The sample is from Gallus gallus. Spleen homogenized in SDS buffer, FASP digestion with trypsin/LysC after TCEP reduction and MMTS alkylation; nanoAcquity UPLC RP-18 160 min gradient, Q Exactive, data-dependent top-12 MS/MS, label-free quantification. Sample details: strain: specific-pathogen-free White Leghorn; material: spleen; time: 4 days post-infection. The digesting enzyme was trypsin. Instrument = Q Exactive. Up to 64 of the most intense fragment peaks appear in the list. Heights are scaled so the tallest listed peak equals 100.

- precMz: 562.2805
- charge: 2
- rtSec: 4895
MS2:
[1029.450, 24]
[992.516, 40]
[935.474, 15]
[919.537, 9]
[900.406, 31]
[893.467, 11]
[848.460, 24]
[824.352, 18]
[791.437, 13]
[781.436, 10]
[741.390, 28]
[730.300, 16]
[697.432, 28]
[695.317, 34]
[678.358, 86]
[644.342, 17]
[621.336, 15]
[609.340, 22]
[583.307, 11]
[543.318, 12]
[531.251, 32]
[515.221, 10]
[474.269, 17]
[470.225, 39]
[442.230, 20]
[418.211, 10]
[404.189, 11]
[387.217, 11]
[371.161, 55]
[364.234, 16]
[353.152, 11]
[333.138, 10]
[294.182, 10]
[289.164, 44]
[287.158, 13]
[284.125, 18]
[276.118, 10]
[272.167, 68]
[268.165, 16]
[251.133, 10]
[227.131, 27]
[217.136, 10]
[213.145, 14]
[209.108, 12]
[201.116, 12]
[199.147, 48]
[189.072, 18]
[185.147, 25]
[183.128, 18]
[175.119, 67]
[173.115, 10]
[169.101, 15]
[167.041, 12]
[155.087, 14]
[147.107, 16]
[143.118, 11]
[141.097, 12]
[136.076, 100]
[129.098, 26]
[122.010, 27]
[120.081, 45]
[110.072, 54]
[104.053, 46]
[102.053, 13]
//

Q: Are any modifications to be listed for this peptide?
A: No.

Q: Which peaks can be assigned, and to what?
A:
y1 +R: 175.119
y4 +GIE: 474.269
y5 +F: 621.336
y6 +G: 678.358
y7 +I: 791.437
y8 +G: 848.460
y10 +GS: 992.516
b2 +MG: 189.072
y7-H2O^2: 387.217
immonium M: 104.053
immonium F: 120.081

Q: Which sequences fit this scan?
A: MGSGIGFGIER [0.99]

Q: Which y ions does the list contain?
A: y1, y4, y5, y6, y7, y8 and y10.

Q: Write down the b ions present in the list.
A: b2.